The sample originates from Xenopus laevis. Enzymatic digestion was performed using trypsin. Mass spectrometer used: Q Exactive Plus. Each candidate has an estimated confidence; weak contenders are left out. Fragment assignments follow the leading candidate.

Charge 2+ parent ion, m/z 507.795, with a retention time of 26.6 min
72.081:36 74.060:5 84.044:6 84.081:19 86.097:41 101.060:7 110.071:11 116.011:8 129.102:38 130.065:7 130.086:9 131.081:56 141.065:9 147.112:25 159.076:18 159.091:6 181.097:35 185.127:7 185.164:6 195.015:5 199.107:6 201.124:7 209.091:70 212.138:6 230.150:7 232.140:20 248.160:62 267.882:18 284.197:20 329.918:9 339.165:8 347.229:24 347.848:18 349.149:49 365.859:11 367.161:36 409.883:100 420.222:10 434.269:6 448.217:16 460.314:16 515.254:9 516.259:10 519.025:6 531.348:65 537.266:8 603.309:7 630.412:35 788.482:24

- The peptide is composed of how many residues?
  A total of 10 residues.

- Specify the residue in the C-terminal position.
  Lysine, written K.

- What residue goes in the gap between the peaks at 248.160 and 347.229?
  It works out to 99.069, which fits valine (V) (residue mass 99.068).

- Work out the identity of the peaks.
  147.112 y1; 248.160 y2; 347.229 y3; 460.314 y4; 531.348 y5; 630.412 y6; 788.482 y8; 129.102 y1-H2O; 130.086 y1-NH3; 230.150 y2-H2O; 434.269 y9-H2O 2+; 209.091 b2-H2O; 367.161 b4-H2O; 537.266 b6-H2O; 199.107 a2; 131.081 internal GT-CO; 141.065 internal GT-H2O; 159.076 internal GT; 185.127 internal AL; 201.124 internal TV; 284.197 internal VAL; 72.081 imm(V); 74.060 imm(T); 84.044 imm(E-H2O); 84.081 imm(K-NH3); 86.097 imm(L/I)

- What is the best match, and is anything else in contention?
  EPGTVALVTK 99%

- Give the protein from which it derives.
  GrpE protein homolog (grpel1.L, Q4V7U9), residues 186 to 195 (shared; other genes: 1).

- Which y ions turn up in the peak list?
  y1, y2, y3, y4, y5, y6 and y8.